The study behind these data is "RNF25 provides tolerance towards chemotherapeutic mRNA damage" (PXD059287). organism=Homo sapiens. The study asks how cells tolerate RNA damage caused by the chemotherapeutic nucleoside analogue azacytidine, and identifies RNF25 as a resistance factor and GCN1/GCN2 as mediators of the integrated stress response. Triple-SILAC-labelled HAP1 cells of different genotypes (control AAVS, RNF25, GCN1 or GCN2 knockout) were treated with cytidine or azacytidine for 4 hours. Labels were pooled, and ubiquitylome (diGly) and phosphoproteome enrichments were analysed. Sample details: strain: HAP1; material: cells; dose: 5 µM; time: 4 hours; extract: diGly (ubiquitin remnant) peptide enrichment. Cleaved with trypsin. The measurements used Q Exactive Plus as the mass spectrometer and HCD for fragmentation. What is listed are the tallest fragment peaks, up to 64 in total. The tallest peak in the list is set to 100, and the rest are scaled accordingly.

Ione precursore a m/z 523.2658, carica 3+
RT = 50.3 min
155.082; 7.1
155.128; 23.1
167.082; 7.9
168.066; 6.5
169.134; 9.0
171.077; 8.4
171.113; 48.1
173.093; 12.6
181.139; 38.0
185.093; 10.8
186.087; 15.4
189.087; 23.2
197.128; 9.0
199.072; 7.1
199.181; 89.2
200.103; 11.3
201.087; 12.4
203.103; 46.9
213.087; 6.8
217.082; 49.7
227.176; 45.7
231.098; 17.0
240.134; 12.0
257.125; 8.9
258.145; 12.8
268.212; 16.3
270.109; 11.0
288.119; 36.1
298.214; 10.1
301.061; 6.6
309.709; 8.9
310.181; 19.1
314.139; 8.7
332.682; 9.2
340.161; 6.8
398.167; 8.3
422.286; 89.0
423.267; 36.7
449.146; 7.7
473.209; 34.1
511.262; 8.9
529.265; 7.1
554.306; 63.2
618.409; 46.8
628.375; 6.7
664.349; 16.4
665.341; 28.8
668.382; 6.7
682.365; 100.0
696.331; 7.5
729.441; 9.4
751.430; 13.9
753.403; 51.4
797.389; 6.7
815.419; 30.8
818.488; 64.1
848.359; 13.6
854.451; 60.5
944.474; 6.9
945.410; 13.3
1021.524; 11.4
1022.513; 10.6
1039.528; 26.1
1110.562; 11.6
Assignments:
- y1 +R[Label:13C(6)], 181.139
- y2 +E, 310.181
- y3 +L, 423.267
- y4 +M, 554.306
- y5 +Q, 682.365
- y6 +A, 753.403
- y7 +T, 854.451
- y9 +GQ, 1039.528
- y10 +A, 1110.562
- b2 +GL, 171.113
- b3 +S, 258.145
- b6 +EAA, 529.265
- y5-H2O, 664.349
- y5-NH3, 665.341
- y5-H2O(2+), 332.682
- y9-H2O, 1021.524
- y9-NH3, 1022.513
- y9-H2O(2+), 511.262
- b3-H2O, 240.134
- b8-H2O, 696.331
- internal-AAG, 200.103
- internal-AGQ, 257.125
- internal-SEA-H2O, 270.109
- internal-SEA, 288.119
First choice: GLSEAAGQTAQMLER[Label:13C(6)]
Conf.: 0.99
Molecular formula: C57[13C]6H108N20O24S; Calculated monoisotopic mass: 1566.7767 Da; Mass error: -0.7 ppm; Explained intensity: 44%; Bond coverage: 11 of 14; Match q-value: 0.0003; Protein: Chromosome-associated kinesin KIF4A (KIF4A, O95239); Residues: 405-419; Protein's organism: Homo sapiens; Neutral mass: 1566.776 Da